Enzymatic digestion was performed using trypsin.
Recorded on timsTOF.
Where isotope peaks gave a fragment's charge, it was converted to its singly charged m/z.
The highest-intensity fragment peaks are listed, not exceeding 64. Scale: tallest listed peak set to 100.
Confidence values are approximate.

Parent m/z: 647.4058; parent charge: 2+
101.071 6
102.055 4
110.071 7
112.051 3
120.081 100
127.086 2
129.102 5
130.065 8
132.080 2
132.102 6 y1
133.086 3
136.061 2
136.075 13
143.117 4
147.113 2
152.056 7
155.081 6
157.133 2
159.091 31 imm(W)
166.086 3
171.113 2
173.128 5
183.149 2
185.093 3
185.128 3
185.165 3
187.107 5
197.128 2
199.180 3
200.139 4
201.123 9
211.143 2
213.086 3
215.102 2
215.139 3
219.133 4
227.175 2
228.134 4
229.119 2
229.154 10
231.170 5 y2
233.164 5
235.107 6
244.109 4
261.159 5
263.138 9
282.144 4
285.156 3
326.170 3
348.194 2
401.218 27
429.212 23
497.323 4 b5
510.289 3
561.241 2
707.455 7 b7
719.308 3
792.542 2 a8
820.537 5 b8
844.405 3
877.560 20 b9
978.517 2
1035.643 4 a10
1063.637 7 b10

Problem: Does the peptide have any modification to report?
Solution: No.

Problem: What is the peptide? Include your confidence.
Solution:
1) RLAGVPLIGWVL: 99%

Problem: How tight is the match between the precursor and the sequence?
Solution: Calculation gives m/z 647.4057, hence an error of +0.1 ppm.

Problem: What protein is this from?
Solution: N-acylneuraminate cytidylyltransferase (Cmas, Q99KK2), residues 63 to 74.

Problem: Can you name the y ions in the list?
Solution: y1 and y2.

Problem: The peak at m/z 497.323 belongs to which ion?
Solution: mz=497.323; ion=b5; description=the first 5 residues (RLAGV), charge 1+